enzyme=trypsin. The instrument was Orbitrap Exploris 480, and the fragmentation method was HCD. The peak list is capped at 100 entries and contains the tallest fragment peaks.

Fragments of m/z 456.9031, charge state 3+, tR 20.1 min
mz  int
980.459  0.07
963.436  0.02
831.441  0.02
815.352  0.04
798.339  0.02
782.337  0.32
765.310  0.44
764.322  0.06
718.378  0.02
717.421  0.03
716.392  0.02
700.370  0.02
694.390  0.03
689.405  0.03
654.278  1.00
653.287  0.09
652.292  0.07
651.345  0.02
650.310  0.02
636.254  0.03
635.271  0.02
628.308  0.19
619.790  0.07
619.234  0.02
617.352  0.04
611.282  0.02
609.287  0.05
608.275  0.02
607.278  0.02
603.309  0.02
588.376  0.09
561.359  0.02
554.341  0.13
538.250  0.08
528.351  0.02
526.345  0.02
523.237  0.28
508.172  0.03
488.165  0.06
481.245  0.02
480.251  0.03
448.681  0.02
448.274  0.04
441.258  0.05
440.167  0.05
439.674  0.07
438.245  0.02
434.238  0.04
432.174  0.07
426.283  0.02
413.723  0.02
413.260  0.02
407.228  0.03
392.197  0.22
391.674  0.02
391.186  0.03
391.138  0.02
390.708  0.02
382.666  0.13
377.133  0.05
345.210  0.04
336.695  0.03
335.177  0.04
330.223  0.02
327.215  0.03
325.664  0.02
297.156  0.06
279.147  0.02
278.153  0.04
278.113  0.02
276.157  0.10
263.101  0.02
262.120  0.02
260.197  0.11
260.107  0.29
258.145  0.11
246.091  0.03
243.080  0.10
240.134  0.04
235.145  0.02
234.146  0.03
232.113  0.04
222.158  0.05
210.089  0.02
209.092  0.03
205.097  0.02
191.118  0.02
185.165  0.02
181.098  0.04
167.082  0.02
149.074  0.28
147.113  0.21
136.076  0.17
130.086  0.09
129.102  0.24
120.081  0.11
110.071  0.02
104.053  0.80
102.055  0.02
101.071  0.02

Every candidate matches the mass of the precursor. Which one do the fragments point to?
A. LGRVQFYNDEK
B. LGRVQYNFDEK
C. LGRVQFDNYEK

(B)

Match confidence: 99%
Matched peaks:
m/z 101.071: imm. Q
m/z 102.055: imm. E
m/z 120.081: imm. F
m/z 129.102: y1-H2O
m/z 130.086: y1-NH3
m/z 136.076: imm. Y
m/z 147.113: y1
m/z 258.145: y2-H2O
m/z 276.157: y2
m/z 327.215: b3
m/z 391.186: y3
m/z 407.228: b7-H2O++
m/z 426.283: b4
m/z 481.245: b8-NH3++
m/z 526.345: a5
m/z 538.250: y4
m/z 554.341: b5
m/z 619.790: y10-NH3++
m/z 628.308: y10++
m/z 635.271: y5-NH3
m/z 652.292: y5
m/z 700.370: b6-NH3
m/z 798.339: y6-NH3
m/z 815.352: y6
m/z 831.441: b7